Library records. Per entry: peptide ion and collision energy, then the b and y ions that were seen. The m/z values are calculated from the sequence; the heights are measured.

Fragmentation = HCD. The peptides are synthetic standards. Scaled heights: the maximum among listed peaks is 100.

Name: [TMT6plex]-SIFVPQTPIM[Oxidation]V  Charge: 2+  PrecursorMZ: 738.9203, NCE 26
265.122 42 y2
378.206 4 y3
430.286 3 b2
475.258 81 y4
576.306 15 y5
577.355 15 b3
676.423 100 b4
801.417 30 y7
901.534 23 b6
1002.582 62 b7
1212.719 10 b9

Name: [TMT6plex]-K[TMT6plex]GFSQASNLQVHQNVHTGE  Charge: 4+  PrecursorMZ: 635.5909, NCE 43
148.060 14 y1
205.082 15 y2
294.218 2 b1 2+
306.130 5 y3
322.728 3 b2 2+
396.263 12 b3 2+
439.779 18 b4 2+
443.188 10 y4
461.212 5 y8 2+
503.808 57 b5 2+
539.326 43 b6 2+
582.843 44 b7 2+
586.002 3 b12 3+
587.428 4 b1
628.688 7 b13 3+
639.864 100 b8 2+
644.450 1 b2
656.300 2 y6
666.702 5 b14 3+
696.406 32 b9 2+
699.725 1 b15 3+
760.435 35 b10 2+
784.358 1 y7
791.518 2 b3
809.969 9 b11 2+
878.550 2 b4
921.417 2 y8
1006.609 3 b5
1077.646 2 b6
1164.678 2 b7
1278.721 3 b8
1391.805 1 b9

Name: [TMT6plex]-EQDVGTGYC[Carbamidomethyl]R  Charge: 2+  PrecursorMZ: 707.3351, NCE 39
175.119 41 y1
335.150 7 y2
359.213 42 b1
487.271 16 b2
498.213 4 y3
555.234 9 y4
602.298 100 b3
656.282 5 y5
701.367 20 b4
713.304 19 y6
758.388 15 b5
812.372 69 y7
859.436 9 b6
916.457 20 b7
927.399 8 y8
1055.458 13 y9
1079.521 9 b8
1239.551 6 b9

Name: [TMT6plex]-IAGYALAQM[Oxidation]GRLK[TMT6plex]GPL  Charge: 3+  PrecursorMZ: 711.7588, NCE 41
132.102 2 y1
229.155 16 y2
286.176 7 y3
343.254 74 b1
414.291 39 b2
456.813 5 y6 2+
471.313 36 b3
485.324 21 y7 2+
634.376 57 b4
643.434 26 y4
705.413 100 b5
756.518 16 y5
818.497 39 b6
889.534 28 b7
969.641 7 y7
1017.593 8 b8

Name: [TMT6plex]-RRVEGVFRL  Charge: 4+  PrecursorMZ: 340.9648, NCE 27
132.102 4 y1
181.462 15 b2 3+
193.639 2 b1 2+
214.485 3 b3 3+
218.139 6 y3 2+
257.499 44 b4 3+
271.690 2 b2 2+
276.506 26 b5 3+
288.203 15 y2
309.529 9 b6 3+
358.552 8 b7 3+
385.745 5 b4 2+
410.586 3 b8 3+
414.256 16 b5 2+
435.271 100 y3
463.790 20 b6 2+
534.340 10 y4
537.325 8 b7 2+
591.361 22 y5
720.404 4 y6
819.472 3 y7

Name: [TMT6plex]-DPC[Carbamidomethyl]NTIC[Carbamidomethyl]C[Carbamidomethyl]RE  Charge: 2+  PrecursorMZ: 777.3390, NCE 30
304.162 2 y2
345.197 100 b1
464.192 3 y3
602.281 3 b3
605.244 8 y9 2+
624.223 4 y4
703.812 14 b9 2+
716.323 5 b4
737.307 3 y5
817.371 9 b5
838.355 3 y6
930.455 12 b6
952.398 4 y7
1090.486 5 b7
1112.428 2 y8
1209.481 73 y9
1250.516 1 b8